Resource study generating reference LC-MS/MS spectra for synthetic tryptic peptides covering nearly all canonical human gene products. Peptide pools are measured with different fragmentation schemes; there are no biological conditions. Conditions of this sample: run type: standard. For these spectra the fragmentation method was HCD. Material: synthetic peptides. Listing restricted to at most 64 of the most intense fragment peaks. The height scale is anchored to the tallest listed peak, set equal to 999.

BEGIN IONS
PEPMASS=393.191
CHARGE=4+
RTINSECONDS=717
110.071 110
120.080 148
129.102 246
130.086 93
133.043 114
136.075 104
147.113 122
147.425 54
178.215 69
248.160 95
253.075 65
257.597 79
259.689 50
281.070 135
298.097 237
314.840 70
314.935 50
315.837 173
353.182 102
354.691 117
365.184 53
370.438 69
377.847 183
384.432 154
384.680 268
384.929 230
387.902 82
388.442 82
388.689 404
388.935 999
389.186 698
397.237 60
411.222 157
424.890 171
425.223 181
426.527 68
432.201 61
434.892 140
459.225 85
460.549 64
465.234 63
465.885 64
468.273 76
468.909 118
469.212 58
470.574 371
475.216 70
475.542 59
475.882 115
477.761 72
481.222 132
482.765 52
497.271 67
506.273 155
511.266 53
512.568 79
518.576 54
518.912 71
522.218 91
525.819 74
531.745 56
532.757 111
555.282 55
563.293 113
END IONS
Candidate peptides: {"C[+57.0215]HFNGC[+57.0215]RKVYTK": "99%"}
Molecular formula: C67H104N22O18S2 | Intensity explained: 57% | Order not fixed by the main ion series: C6-V9
Fragment assignments: 388.935 [precursor-NH3++++], 389.186 [precursor-NH3++++ isotope], 388.689 [precursor-H2O++++], 470.574 [y11+++], 129.102 [y1-H2O+], 298.097 [b2+], 425.223 [y10+++ isotope], 424.890 [y10+++], 411.222 [y3+], 506.273 [y8++], 120.080 [Imm-F], 147.113 [y1+], 133.043 [a1+], 563.293 [y9++], 110.071 [Imm-H], 136.075 [Imm-Y], 353.182 [y11++++], 248.160 [y2+], 130.086 [y1-NH3+], 522.218 [b8-NH3++], 477.761 [y7++], 475.216 [b11+++], 497.271 [y8-H2O++]